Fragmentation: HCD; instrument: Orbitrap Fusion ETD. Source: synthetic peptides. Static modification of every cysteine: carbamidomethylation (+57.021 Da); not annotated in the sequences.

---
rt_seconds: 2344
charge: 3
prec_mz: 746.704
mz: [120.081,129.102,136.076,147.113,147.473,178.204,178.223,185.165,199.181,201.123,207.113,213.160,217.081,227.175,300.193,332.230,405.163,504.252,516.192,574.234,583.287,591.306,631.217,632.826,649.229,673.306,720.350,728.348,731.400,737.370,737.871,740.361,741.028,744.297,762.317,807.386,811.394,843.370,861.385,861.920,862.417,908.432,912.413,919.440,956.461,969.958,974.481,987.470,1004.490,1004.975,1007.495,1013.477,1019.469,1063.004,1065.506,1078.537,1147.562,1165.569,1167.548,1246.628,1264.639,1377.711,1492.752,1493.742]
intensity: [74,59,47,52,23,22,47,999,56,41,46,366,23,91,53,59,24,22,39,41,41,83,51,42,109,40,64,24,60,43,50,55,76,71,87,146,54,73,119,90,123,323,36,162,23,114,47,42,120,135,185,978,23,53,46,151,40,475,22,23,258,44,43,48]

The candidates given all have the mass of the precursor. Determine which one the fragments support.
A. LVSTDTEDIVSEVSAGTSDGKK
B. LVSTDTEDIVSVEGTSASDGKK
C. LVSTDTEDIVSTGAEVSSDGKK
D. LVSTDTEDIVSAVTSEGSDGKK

Answer: D
Matches (b and y ions) = 19 for A, 19 for B, 19 for C and 25 for D.

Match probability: 0.99
Interpreted peaks: 129.102 [y1-H2O+], 147.113 [y1+], 185.165 [a2+], 201.123 [int VT], 213.160 [b2+], 217.081 [int TD], 300.193 [b3+], 332.230 [y3+], 405.163 [int STDT], 504.252 [y10++], 583.287 [y12++], 591.306 [y6+], 632.826 [y13++], 720.350 [y7+], 728.348 [b7-H2O+], 737.871 [y15-H2O++], 741.028 [precursor-NH3+++], 807.386 [y8+], 811.394 [y16++], 843.370 [b8-H2O+], 861.385 [b8+], 861.920 [y17++], 862.417 [y17++ isotope], 908.432 [y9+], 919.440 [y18++], 956.461 [b9-H2O+], 969.958 [y19++], 974.481 [b9+], 1004.975 [y20-NH3++], 1007.495 [y10+], 1013.477 [y20++], 1063.004 [y21++], 1078.537 [y11+], 1147.562 [y12-H2O+], 1165.569 [y12+], 1246.628 [y13-H2O+], 1264.639 [y13+], 1377.711 [y14+], 1492.752 [y15+], 1493.742 [y15+ isotope]